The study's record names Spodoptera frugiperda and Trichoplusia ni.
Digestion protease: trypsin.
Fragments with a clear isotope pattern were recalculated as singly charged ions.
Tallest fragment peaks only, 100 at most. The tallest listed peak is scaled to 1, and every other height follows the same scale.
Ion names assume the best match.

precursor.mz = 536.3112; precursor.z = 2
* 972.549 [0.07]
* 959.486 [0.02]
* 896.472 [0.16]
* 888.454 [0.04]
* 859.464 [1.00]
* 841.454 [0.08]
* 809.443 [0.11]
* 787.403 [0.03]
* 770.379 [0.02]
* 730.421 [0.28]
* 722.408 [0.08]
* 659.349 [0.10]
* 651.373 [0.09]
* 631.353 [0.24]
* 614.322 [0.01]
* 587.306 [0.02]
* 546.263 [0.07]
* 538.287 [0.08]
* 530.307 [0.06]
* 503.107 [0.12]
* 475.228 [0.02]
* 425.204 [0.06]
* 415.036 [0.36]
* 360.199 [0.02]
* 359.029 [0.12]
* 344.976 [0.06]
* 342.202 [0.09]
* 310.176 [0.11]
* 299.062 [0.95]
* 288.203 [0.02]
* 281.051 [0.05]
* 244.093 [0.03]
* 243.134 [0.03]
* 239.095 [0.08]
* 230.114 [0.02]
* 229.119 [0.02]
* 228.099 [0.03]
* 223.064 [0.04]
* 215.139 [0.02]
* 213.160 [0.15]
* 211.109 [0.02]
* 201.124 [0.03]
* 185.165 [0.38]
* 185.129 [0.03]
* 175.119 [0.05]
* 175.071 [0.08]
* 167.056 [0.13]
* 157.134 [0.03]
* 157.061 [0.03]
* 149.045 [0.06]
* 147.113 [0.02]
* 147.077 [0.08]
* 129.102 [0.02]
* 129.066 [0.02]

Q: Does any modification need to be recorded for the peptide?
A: No.

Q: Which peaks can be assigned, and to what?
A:
mz,ion
175.119,y1
185.165,a2
201.124,internal-VT
211.109,internal-EV-18
213.160,b2
215.139,internal-IE-28
229.119,internal-EV
243.134,internal-IE
288.203,y2
342.202,b3
530.307,y4
614.322,y5-17
631.353,y5
730.421,y6
841.454,y7-18
859.464,y7
972.549,y8

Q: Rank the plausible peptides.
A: VIEVTNQLR - near certain, 99%